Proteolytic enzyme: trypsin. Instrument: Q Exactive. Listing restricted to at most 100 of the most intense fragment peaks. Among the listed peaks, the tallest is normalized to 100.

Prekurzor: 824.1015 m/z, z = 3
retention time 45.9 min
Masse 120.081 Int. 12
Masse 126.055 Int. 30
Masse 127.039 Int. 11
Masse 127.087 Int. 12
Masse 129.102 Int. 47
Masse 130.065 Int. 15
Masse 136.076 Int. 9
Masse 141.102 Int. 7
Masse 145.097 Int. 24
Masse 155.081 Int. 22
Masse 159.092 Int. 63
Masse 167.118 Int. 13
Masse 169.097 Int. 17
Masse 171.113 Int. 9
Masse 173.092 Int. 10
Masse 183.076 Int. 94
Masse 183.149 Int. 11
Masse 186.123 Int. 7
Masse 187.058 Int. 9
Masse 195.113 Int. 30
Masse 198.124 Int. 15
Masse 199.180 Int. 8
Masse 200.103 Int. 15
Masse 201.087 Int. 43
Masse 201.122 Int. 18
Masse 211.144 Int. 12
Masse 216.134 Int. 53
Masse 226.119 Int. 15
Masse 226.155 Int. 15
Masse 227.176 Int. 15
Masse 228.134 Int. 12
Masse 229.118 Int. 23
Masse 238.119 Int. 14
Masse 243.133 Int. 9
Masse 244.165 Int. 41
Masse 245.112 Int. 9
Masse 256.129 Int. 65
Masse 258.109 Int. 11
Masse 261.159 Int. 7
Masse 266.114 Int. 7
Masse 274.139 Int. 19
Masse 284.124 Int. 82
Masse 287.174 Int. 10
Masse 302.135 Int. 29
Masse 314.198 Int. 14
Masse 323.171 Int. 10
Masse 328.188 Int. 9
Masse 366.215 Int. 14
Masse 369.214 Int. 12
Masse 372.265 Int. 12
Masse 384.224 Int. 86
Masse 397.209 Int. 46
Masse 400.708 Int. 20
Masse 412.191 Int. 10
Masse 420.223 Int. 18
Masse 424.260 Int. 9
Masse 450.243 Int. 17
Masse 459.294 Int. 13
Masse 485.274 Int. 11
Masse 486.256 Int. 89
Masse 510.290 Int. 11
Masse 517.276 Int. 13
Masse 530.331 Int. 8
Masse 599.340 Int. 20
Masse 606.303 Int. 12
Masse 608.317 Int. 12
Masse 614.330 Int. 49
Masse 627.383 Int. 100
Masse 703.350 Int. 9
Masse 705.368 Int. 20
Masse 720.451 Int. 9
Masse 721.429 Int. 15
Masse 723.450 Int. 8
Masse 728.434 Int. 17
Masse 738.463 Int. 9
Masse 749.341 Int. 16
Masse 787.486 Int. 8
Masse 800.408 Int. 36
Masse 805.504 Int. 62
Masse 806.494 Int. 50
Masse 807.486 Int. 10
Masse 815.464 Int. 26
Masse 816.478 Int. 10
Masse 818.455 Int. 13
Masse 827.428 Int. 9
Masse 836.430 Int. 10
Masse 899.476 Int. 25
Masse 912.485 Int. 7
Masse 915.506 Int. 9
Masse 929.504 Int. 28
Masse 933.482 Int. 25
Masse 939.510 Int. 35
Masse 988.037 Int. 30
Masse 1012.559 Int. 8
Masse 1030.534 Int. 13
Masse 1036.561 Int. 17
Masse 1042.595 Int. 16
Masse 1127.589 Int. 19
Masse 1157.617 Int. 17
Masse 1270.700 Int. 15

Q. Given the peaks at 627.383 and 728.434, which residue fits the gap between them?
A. With a residue mass of 101.048, threonine (T) matches the gap of 101.051.

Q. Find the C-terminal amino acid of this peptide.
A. Lysine, written K.

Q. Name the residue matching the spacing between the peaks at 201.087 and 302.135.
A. The gap is 101.048, which matches threonine (T), residue mass 101.048.

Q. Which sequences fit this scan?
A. [Acetyl]-SATPPPPPQWVLDLNSTPASKPK 99%

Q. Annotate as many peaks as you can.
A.
- y2+, 244.165
- y3+, 372.265
- y4+, 459.294
- y5+, 530.331
- y6+, 627.383
- y6++, 314.198
- y7+, 728.434
- y8+, 815.464
- y9+, 929.504
- y10+, 1042.595
- y11+, 1157.617
- y12+, 1270.700
- y17++, 939.510
- y18++, 988.037
- y19++, 1036.561
- b2+, 201.087
- b3+, 302.135
- y1-H2O+, 129.102
- y2-H2O+, 226.155
- y9-NH3+, 912.485
- b2-H2O+, 183.076
- b3-H2O+, 284.124
- a2+, 173.092
- a3+, 274.139
- PAS-H2O internal, 238.119
- PAS internal, 256.129
- ASK internal, 287.174
- PPQ internal, 323.171
- VLD internal, 328.188
- PASK internal, 384.224
- PPPQ internal, 420.223
- PPPPQ internal, 517.276
- PPPQW internal, 606.303
- PPQWV internal, 608.317
- PPPPPQ internal, 614.330
- PPPQWV internal, 705.368
- immonium W, 159.092

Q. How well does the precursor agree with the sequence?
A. The calculated m/z comes out at 824.1041, for an error of -3.1 ppm.

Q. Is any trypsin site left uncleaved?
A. None present.